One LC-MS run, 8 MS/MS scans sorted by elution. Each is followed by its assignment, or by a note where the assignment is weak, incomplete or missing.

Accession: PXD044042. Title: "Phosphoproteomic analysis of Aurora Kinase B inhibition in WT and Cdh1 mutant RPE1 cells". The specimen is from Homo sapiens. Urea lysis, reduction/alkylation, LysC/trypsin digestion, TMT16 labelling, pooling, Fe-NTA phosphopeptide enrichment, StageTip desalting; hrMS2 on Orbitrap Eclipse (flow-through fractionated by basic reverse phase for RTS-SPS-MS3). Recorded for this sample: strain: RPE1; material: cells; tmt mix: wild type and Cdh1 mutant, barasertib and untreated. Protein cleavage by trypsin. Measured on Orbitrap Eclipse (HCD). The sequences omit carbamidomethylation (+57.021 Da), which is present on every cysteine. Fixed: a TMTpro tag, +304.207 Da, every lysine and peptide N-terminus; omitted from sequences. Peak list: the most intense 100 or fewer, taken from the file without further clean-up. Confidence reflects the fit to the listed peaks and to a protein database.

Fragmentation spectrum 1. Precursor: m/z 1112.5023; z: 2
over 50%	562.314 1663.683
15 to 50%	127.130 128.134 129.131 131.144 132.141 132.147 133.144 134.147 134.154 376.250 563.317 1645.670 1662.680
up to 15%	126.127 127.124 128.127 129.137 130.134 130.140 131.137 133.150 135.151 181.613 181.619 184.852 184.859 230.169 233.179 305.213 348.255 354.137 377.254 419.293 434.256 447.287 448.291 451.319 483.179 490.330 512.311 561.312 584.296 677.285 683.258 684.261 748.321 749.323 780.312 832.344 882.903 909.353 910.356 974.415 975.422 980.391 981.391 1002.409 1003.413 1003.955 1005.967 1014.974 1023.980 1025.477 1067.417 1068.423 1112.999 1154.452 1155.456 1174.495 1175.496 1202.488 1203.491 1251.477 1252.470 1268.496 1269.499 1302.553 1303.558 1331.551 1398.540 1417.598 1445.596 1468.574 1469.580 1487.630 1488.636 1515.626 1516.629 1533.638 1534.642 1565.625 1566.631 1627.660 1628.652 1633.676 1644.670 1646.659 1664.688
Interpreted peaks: reporter ion (126.127), reporter ion (127.124), reporter ion (127.130), reporter ion (128.127), reporter ion (128.134), reporter ion (129.131), reporter ion (129.137), reporter ion (130.134), reporter ion (130.140), reporter ion (131.137), reporter ion (131.144), reporter ion (132.141), reporter ion (132.147), reporter ion (133.144), reporter ion (133.150), reporter ion (134.147), reporter ion (134.154), reporter ion (135.151), tag ion (305.213), a1 (348.255), b1 (376.250), b1 M+1 (377.254), a2 (419.293), b2 (447.287), b2 M+1 (448.291), y5 (483.179), b3 (562.314), b3 M+1 (563.317), y7 (683.258), y7 M+1 (684.261), y9 (909.353), y9 M+1 (910.356), y10 (980.391), y10 M+1 (981.391), y11 (1067.417), y11 M+1 (1068.423), y12 (1154.452), y13-NH3 (1251.477), y13-NH3 M+1 (1252.470), y13 (1268.496), y13 M+1 (1269.499), y15 (1468.574), y16 (1565.625), y17-H2O (1644.670), y17 (1662.680)
Call: AADPPAENSSAPEAEQGGAE plus a sodium ion in place of a proton (+21.982 Da), site not determined (0.90)
Measured neutral mass: 2222.990 Da

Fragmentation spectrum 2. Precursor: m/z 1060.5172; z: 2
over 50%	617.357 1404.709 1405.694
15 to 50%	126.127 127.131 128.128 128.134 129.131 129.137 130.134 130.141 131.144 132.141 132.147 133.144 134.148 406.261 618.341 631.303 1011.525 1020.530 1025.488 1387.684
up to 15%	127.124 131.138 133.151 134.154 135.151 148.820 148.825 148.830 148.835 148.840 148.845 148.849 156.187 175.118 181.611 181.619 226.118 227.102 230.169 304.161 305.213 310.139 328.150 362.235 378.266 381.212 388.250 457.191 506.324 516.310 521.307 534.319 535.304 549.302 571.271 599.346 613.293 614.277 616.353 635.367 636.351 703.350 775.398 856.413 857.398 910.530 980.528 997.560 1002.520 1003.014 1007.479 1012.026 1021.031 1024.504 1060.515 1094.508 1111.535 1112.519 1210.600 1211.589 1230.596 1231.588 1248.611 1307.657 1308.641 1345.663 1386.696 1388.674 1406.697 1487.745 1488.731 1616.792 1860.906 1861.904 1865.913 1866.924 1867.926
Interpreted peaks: reporter ion (126.127), reporter ion (127.124), reporter ion (127.131), reporter ion (128.128), reporter ion (128.134), reporter ion (129.131), reporter ion (129.137), reporter ion (130.134), reporter ion (130.141), reporter ion (131.138), reporter ion (131.144), reporter ion (132.141), reporter ion (132.147), reporter ion (133.144), reporter ion (133.151), reporter ion (134.148), reporter ion (134.154), reporter ion (135.151), y1 (175.118), internal-PQ (226.118), y2 (304.161), tag ion (305.213), internal-PTE-H2O (310.139), internal-PTE (328.150), a1 (378.266), internal-PPVS (381.212), b1 (406.261), internal-PTEE (457.191), a2 (506.324), b2-H2O (516.310), b2 (534.319), internal-PPVSPA (549.302), y5-H2O (613.293), y5-NH3 (614.277), b3-H3PO4 (617.357), y5 (631.303), y7 (856.413), y15^2+ (857.398), b6-H3PO4 (910.530), b7-H3PO4 (997.560), y9-NH3 (1007.479), y9 (1024.504), y10-NH3 (1094.508), y10 (1111.535), y11 (1210.600), y12 (1307.657), y13-H2O (1386.696), y13-NH3 (1387.684), y13 (1404.709), y14-H3PO4 (1487.745), b11 (1488.731)
Call: TQT(ph)PPVSPAPQPTEER at M+1 (0.60) or T(ph)QTPPVSPAPQ(deam)PTEER (0.30)
Measured neutral mass: 2119.020 Da (M+1 peak)

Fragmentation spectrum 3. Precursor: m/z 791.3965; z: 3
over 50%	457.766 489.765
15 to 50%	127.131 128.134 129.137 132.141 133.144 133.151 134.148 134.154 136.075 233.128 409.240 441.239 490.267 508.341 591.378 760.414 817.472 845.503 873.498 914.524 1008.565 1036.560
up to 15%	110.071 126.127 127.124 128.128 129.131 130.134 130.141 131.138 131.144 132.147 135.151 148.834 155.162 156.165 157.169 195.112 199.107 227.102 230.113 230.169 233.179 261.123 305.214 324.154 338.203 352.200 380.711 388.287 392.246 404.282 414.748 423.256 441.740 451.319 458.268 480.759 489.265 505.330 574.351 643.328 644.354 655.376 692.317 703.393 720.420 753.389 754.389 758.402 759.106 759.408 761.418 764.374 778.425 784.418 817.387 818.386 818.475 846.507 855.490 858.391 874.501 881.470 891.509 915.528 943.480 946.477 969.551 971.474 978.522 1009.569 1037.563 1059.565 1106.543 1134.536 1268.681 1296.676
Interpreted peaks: reporter ion (126.127), reporter ion (127.124), reporter ion (127.131), reporter ion (128.128), reporter ion (128.134), reporter ion (129.131), reporter ion (129.137), reporter ion (130.134), reporter ion (130.141), reporter ion (131.138), reporter ion (131.144), reporter ion (132.141), reporter ion (132.147), reporter ion (133.144), reporter ion (133.151), reporter ion (134.148), reporter ion (134.154), reporter ion (135.151), imm Y (136.075), internal-PP (195.112), internal-PE-CO (199.107), internal-PE (227.102), internal-YP-CO (233.128), internal-YP (261.123), tag ion (305.214), internal-PPE (324.154), b1 (392.246), y5-CH4SO^2+ (409.240), y5^2+ (441.239), y5^2+ M+1 (441.740), y1 (451.319), y6-CH4SO^2+ (457.766), y6-CH4SO^2+ M+1 (458.268), y6-H2O^2+ (480.759), y6^2+ (489.765), y6^2+ M+1 (490.267), b2 (505.330), y2 (508.341), b3-H3PO4 (574.351), y3-CH4SO (591.378), y3 (655.376), b4-H3PO4 (703.393), y4-CH4SO (720.420), b5-H3PO4 (760.414), b5-H3PO4 M+1 (761.418), y4 (784.418), y5-CH4SO (817.472), y5-CH4SO M+1 (818.475), b5 (858.391), b6-H3PO4 (873.498), b6-H3PO4 M+1 (874.501), y5 (881.470), y6-CH4SO (914.524), y6-CH4SO M+1 (915.528), a6 (943.480), b6 (971.474), y6 (978.522), b7-H3PO4 (1036.560), b7-H3PO4 M+1 (1037.563), a7 (1106.543), b7 (1134.536), b9-H3PO4 (1296.676)
Call: SLS(ph)EGLYPYPPEM(ox)GK (0.99)
Theoretical neutral mass: 2371.1668 Da
Error: +0.4 ppm
Measured neutral mass: 2371.168 Da

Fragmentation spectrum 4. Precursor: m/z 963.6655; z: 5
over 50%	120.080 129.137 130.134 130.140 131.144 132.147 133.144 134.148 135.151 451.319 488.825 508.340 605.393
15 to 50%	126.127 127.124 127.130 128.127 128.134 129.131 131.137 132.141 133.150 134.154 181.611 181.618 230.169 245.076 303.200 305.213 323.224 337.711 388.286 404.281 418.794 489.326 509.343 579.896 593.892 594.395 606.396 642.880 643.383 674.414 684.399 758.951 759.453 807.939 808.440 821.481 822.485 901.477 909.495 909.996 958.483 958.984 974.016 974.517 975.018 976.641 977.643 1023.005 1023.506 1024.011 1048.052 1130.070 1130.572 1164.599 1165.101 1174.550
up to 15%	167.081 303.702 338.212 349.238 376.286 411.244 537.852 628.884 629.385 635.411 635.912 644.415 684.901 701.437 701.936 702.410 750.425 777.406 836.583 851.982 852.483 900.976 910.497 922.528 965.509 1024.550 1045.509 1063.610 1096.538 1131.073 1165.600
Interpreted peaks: imm F (120.080), reporter ion (126.127), reporter ion (127.124), reporter ion (127.130), reporter ion (128.127), reporter ion (128.134), reporter ion (129.131), reporter ion (129.137), reporter ion (130.134), reporter ion (130.140), reporter ion (131.137), reporter ion (131.144), reporter ion (132.141), reporter ion (132.147), reporter ion (133.144), reporter ion (133.150), reporter ion (134.148), reporter ion (134.154), reporter ion (135.151), internal-ED (245.076), y3^2+ (303.200), y3^2+ M+1 (303.702), tag ion (305.213), y4-H3PO4^2+ (337.711), y4-H3PO4^2+ M+1 (338.212), a1 (376.286), b1 (404.281), y5-H3PO4^2+ (411.244), b2^2+ (418.794), y1 (451.319), b4-H3PO4^2+ (488.825), b4-H3PO4^2+ M+1 (489.326), y2 (508.340), y2 M+1 (509.343), b6-H3PO4^2+ (593.892), b6-H3PO4^2+ M+1 (594.395), y3 (605.393), y3 M+1 (606.396), b6^2+ (642.880), b6^2+ M+1 (643.383), b7-H3PO4^2+ (644.415), y4-H3PO4 (674.414), b7-H2O^2+ (684.399), b7-H2O^2+ M+1 (684.901), b8-H3PO4^2+ (701.437), b8-H3PO4^2+ M+1 (701.936), b8^2+ (750.425), b9-H3PO4^2+ (758.951), b9-H3PO4^2+ M+1 (759.453), b9^2+ (807.939), b9^2+ M+1 (808.440), y5-H3PO4 (821.481), y5-H3PO4 M+1 (822.485), b2 (836.583), b11-H3PO4^2+ (851.982), b11-H3PO4^2+ M+1 (852.483), b11^2+ (900.976), b11^2+ M+1 (901.477), b12-H3PO4^2+ (909.495), b12-H3PO4^2+ M+1 (909.996), b12-H3PO4^2+ M+2 (910.497), y6-H3PO4 (922.528), b12^2+ (958.483), b12^2+ M+1 (958.984), b13-H3PO4^2+ (974.016), b13-H3PO4^2+ M+1 (974.517), b13-H3PO4^2+ M+2 (975.018), b4-H3PO4 (976.641), b4-H3PO4 M+1 (977.643), b13^2+ (1023.005), b13^2+ M+1 (1023.506), b13^2+ M+2 (1024.011), b14^2+ (1096.538)
Call: VKAS(ph)PITNDGEDEFVPS(ph)DGLDKDEYTFS(ph)PGK (0.95)
Theoretical neutral mass: 4813.2848 Da
Error: +1.3 ppm
Measured neutral mass: 4813.291 Da

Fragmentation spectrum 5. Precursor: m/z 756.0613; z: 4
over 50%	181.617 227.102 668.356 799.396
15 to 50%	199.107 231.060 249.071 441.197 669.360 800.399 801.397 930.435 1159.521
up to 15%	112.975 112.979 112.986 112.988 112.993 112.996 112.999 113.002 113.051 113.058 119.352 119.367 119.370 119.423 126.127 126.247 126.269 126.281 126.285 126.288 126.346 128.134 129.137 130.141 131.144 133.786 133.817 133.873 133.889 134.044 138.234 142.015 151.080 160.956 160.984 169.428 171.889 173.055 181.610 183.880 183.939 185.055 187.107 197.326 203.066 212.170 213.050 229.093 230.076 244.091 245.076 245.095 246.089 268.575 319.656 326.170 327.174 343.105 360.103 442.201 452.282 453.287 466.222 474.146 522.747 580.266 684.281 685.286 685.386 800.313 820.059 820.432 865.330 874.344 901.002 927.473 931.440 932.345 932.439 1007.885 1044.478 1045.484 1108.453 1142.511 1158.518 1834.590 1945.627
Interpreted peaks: reporter ion (126.127), reporter ion (128.134), reporter ion (129.137), reporter ion (130.141), reporter ion (131.144), internal-GGD (230.076), y2-H2O (231.060), internal-DGA (244.091), internal-MGG (246.089), y2 (249.071), internal-DLP (326.170), internal-DED (360.103), internal-PEVD (441.197), internal-PEVD M+1 (442.201), b1 (452.282), b1 M+1 (453.287), y5-H2O (474.146), b3 (668.356), b3 M+1 (669.360), b4 (799.396), b4 M+1 (800.399), b4 M+2 (801.397), b5 (930.435), b5 M+1 (931.440), y9 (932.345), b5 M+2 (932.439), b6 (1044.478), b6 M+1 (1045.484), b7 (1158.518), b7 M+1 (1159.521)
Call: FSEMMNNMGGDEDVDLPEVDGADDD (0.90)
Theoretical neutral mass: 3020.2170 Da
Error: -0.3 ppm
Measured neutral mass: 3020.216 Da

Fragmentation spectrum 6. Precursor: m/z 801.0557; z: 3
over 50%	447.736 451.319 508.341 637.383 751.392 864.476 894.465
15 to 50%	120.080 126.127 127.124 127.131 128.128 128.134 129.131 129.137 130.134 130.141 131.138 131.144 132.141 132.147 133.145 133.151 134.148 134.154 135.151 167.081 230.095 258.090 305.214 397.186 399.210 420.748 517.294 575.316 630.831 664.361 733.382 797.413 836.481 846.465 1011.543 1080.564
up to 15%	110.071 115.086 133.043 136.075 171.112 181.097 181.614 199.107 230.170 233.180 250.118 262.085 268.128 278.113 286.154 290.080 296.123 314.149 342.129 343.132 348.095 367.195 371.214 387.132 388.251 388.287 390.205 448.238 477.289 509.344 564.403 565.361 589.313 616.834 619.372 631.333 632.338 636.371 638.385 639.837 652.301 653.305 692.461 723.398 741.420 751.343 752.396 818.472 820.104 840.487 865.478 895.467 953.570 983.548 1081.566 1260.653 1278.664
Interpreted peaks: imm F (120.080), reporter ion (126.127), reporter ion (127.124), reporter ion (127.131), reporter ion (128.128), reporter ion (128.134), reporter ion (129.131), reporter ion (129.137), reporter ion (130.134), reporter ion (130.141), reporter ion (131.138), reporter ion (131.144), reporter ion (132.141), reporter ion (132.147), imm C(cam) (133.043), reporter ion (133.145), reporter ion (133.151), reporter ion (134.148), reporter ion (134.154), reporter ion (135.151), internal-PT-CO (171.112), internal-PT-H2O (181.097), internal-PT (199.107), internal-PC-CO (230.095), internal-PC (258.090), internal-CE-CO (262.085), internal-CE (290.080), tag ion (305.214), internal-PCE (387.132), y4-H2O^2+ (390.205), y4^2+ (399.210), y5^2+ (447.736), y5^2+ M+1 (448.238), y1 (451.319), y2 (508.341), y2 M+1 (509.344), b2 (517.294), y3-H2O (619.372), a3 (636.371), y3 (637.383), y3 M+1 (638.385), b3 (664.361), a4 (723.398), b4-H2O (733.382), b4 (751.392), b4 M+1 (752.396), y4 (797.413), a5 (836.481), b5-H2O (846.465), b5 (864.476), b5 M+1 (865.478), y5 (894.465), y5 M+1 (895.467), a6 (983.548), b6 (1011.543), b7-H3PO4 (1080.564), b7-H3PO4 M+1 (1081.566), b9-H3PO4 (1278.664)
Call: PDFSLFS(ph)PTMPCEGK (0.99)
Theoretical neutral mass: 2400.1392 Da
Error: +2.5 ppm
Measured neutral mass: 2400.145 Da

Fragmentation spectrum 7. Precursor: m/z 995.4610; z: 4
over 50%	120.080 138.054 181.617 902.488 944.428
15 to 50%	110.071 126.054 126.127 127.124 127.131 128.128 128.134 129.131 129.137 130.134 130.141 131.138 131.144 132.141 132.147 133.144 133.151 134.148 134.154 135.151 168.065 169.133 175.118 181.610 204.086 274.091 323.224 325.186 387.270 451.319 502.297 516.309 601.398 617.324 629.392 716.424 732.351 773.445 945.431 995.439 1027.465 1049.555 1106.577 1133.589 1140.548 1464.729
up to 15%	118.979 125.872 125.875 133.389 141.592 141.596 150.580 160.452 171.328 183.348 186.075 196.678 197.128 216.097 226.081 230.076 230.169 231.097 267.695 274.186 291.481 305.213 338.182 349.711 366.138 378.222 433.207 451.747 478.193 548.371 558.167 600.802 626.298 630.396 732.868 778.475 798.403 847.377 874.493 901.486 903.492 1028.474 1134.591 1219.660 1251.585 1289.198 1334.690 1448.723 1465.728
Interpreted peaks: imm F (120.080), reporter ion (126.127), reporter ion (127.124), reporter ion (127.131), reporter ion (128.128), reporter ion (128.134), reporter ion (129.131), reporter ion (129.137), reporter ion (130.134), reporter ion (130.141), reporter ion (131.138), reporter ion (131.144), reporter ion (132.141), reporter ion (132.147), reporter ion (133.144), reporter ion (133.151), reporter ion (134.148), reporter ion (134.154), reporter ion (135.151), internal-PV-CO (169.133), y1 (175.118), internal-PV (197.128), internal-SQ (216.097), internal-DN (230.076), y2 (274.186), tag ion (305.213), internal-PVQ (325.186), y3 (387.270), internal-FGLD (433.207), internal-FDSQ (478.193), y4 (502.297), b2 (516.309), internal-PDDDD (558.167), a3 (601.398), y5 (617.324), b3 (629.392), b3 M+1 (630.396), b4 (716.424), y6 (732.351), y13-H3PO4^2+ (732.868), b5 (773.445), y7 (847.377), a6 (874.493), b6 (902.488), b6 M+1 (903.492), y8 (944.428), y8 M+1 (945.431), y17^2+ (1027.465), b7 (1049.555), b8 (1106.577), y10-H3PO4 (1140.548), b9 (1219.660), b10 (1334.690), b11 (1448.723), y13-H3PO4 (1464.729), y13-H3PO4 M+1 (1465.728)
Call: PNISGEFGLDNFDSQFTNEPVQLT(ph)PDDDDIVR (0.99)
Theoretical neutral mass: 3977.8169 Da
Error: -0.5 ppm
Measured neutral mass: 3977.815 Da

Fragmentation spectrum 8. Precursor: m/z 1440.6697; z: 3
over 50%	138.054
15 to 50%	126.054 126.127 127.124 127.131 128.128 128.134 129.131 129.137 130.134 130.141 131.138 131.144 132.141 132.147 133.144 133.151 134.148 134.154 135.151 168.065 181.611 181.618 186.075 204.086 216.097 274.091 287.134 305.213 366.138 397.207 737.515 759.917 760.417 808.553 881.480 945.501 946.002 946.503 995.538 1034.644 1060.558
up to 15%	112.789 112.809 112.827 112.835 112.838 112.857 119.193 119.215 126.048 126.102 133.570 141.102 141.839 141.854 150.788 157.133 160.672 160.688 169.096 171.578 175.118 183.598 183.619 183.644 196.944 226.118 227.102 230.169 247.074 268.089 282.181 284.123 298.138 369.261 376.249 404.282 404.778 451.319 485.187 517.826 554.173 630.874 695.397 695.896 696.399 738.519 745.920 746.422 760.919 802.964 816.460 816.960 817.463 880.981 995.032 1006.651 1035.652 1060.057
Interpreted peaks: reporter ion (126.127), reporter ion (127.124), reporter ion (127.131), reporter ion (128.128), reporter ion (128.134), reporter ion (129.131), reporter ion (129.137), reporter ion (130.134), reporter ion (130.141), reporter ion (131.138), reporter ion (131.144), reporter ion (132.141), reporter ion (132.147), reporter ion (133.144), reporter ion (133.151), reporter ion (134.148), reporter ion (134.154), reporter ion (135.151), tag ion (305.213), b1^2+ (369.261), b2^2+ (404.778), b4^2+ (517.826), b6^2+ (630.874), b7^2+ (695.397), b7^2+ M+1 (695.896), b7^2+ M+2 (696.399), b1 (737.515), b1 M+1 (738.519), b8^2+ (759.917), b8^2+ M+1 (760.417), b8^2+ M+2 (760.919), b2 (808.553), b9^2+ (816.460), b9^2+ M+1 (816.960), b9^2+ M+2 (817.463), b10^2+ (880.981), b11^2+ (945.501), b11^2+ M+1 (946.002), b11^2+ M+2 (946.503), b12^2+ (995.032), b12^2+ M+1 (995.538), a4 (1006.651), b4 (1034.644), b4 M+1 (1035.652)
Call: KAPEPEEEIEEVEESEDEGEDPALDS(ph)LSQAIAF (0.40) or KAPEPEEEIEEVEESEDEGEDPALDSLS(ph)QAIAF (0.25) or KAPEPEEEIEEVEES(ph)EDEGEDPALDSLSQAIAF (0.15)
Measured neutral mass: 4318.987 Da